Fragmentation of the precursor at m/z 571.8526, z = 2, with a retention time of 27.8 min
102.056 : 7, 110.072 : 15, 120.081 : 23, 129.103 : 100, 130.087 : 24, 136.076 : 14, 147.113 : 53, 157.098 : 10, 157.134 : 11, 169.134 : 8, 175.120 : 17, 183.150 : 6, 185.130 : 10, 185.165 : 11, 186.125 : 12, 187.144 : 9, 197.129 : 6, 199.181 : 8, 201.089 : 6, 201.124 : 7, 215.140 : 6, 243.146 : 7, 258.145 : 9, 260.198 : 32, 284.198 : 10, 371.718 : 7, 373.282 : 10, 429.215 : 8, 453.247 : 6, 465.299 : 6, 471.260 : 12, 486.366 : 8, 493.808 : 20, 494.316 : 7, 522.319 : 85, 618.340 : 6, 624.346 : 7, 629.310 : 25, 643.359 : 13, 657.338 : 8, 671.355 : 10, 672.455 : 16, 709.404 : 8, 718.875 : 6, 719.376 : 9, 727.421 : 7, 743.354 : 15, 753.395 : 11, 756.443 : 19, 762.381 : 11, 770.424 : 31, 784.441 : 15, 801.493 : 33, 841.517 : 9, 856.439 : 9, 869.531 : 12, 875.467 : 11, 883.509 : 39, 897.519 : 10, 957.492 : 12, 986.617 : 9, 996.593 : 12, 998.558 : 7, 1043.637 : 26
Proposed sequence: VGGKEWLLLK
Estimated confidence: near certain, 99%
Alternative assignments: none close
Modified residues: none | Theoretical neutral mass: 1141.6859 Da | From protein: histidine kinase (DVU_3062, Q726P4) | Measured neutral mass: 1141.691 Da | Order not shown by the fragments: none
Labelled peaks: 102.056 (Imm-E), 129.103 (a(2)), 130.087 (y(1)-NH3), 147.113 (y(1)), 157.098 (b(2)), 186.125 (a(3)), 243.146 (int(GGK)), 258.145 (int(KE)), 260.198 (y(2)), 373.282 (y(3)), 429.215 (int(EWL)), 453.247 (b(5)-H2O), 465.299 (y(7)++), 471.260 (b(5)), 486.366 (y(4)), 493.808 (y(8)++), 522.319 (y(9)++), 657.338 (b(6)), 672.455 (y(5)), 753.395 (b(7)-NH3), 770.424 (b(7)), 801.493 (y(6)), 883.509 (b(8)), 986.617 (y(8)), 996.593 (b(9)), 1043.637 (y(9))

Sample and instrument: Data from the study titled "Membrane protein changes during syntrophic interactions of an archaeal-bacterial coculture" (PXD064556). Species listed for the study: Nitratidesulfovibrio vulgaris str. Hildenborough and Methanococcus maripaludis S2. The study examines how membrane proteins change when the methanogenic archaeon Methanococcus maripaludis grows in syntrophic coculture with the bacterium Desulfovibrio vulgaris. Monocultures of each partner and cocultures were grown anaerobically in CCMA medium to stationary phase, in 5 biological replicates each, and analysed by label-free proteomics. Experimental condition: material: whole cells; medium: CCMA medium, anaerobic, 37 °C; time: stationary phase. Digestion enzyme: trypsin. Spectra from Orbitrap Exploris 480, fragmentation method HCD.